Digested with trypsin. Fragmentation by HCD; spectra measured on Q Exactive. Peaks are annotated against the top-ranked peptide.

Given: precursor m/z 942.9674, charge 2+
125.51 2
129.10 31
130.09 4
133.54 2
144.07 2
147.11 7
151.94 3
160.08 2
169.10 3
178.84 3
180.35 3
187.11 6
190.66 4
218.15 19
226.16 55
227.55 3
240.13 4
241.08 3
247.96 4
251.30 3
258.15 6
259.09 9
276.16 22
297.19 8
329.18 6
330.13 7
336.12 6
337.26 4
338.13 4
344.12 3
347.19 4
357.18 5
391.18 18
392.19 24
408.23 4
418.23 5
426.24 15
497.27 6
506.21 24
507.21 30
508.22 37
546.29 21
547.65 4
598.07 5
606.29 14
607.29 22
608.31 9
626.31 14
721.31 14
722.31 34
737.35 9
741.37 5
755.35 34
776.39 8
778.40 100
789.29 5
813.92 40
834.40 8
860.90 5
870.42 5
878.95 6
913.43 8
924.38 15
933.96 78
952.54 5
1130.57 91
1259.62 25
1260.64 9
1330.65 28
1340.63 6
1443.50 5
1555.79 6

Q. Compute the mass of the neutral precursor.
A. 1883.920 Da, obtained as 2 × (m/z − 1.00728).

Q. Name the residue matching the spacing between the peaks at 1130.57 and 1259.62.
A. The residue mass of glutamate (E) is 129.04, which matches the gap of 129.05.

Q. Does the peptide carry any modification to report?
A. Nope.

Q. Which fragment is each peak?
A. 147.11 y(1) +K, 218.15 y(2) +A, 347.19 y(3) +E, 418.23 y(4) +A, 546.29 y(6) +GA, 776.39 y(8) +TE, 1130.57 y(11) +PEK, 1259.62 y(12) +E, 1330.65 y(13) +A, 1555.79 y(15) +PK, 778.40 y(15)++, 813.92 y(16)++ +A, 259.09 b(2) +EE, 330.13 b(3) +A, 626.31 b(6) +PKA, 755.35 b(7) +E, 834.40 b(16)++, 129.10 y(1)-H2O, 130.09 y(1)-NH3, 329.18 y(3)-H2O, 241.08 b(2)-H2O, 608.31 b(6)-H2O, 737.35 b(7)-H2O, 860.90 b(17)-H2O++, 933.96 precursor-H2O++, 169.10 int AP, 226.16 int PK, 240.13 int EK-H2O, 258.15 int EK, 297.19 int APK, 426.24 int EAPK

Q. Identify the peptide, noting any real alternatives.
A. {"EEAPKAEPEKTEGAAEAK": "99%"}

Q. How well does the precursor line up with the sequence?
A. A theoretical m/z of 942.9629 puts the error at +4.8 ppm.

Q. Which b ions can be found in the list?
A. b2, b3, b6, b7 and b16.